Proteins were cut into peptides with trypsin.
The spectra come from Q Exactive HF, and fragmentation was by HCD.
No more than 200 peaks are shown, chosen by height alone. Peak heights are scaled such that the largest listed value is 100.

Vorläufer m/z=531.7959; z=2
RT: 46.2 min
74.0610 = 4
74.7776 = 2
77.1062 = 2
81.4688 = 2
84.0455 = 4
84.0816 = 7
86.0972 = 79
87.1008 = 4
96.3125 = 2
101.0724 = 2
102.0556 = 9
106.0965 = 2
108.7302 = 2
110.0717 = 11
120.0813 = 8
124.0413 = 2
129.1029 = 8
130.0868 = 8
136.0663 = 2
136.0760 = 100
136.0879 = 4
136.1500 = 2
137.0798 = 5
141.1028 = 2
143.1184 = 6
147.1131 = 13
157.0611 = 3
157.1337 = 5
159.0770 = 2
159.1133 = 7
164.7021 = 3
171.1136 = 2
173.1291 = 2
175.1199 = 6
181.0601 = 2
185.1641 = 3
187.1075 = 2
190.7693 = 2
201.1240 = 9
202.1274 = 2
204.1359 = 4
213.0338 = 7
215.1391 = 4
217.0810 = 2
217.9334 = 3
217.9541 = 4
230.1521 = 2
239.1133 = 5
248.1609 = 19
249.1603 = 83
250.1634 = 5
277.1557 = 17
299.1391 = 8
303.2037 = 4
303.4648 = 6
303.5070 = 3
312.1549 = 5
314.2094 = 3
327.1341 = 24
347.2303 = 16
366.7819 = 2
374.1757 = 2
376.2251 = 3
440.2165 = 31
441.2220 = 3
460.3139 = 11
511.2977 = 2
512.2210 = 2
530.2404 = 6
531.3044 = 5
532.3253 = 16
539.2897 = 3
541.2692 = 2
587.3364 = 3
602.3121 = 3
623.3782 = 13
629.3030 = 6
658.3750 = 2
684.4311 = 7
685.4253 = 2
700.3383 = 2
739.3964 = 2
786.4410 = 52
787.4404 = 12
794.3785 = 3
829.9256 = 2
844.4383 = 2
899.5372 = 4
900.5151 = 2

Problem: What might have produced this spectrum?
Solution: YIYYLVTK
Match probability: 99%

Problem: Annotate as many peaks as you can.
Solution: 136.0760: imm Y, 249.1603: a(2), 86.0972: imm L/I, 786.4410: y(6), 440.2165: b(3), 327.1341: internal YY, 248.1609: y(2), 277.1557: b(2), 347.2303: y(3), 147.1131: y(1), 623.3782: y(5), 787.4404: y(6) M+1, 460.3139: y(4), 201.1240: internal VT, 129.1029: y(1)-H2O, 130.0868: y(1)-NH3, 299.1391: internal YY-CO, 84.0816: imm K-NH3, 137.0798: imm Y M+1, 250.1634: a(2) M+1, 74.0610: imm T, 87.1008: imm L/I M+1, 314.2094: internal LVT, 539.2897: internal YYLV, 441.2220: b(3) M+1, 376.2251: internal YLV, 230.1521: y(2)-H2O, 173.1291: internal VT-CO, 202.1274: internal VT M+1

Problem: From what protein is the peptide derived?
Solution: ADP-ribose glycohydrolase OARD1 (Targ1, Q8IPU1), residues 92 to 99.

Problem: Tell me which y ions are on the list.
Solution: y1, y2, y3, y4, y5 and y6.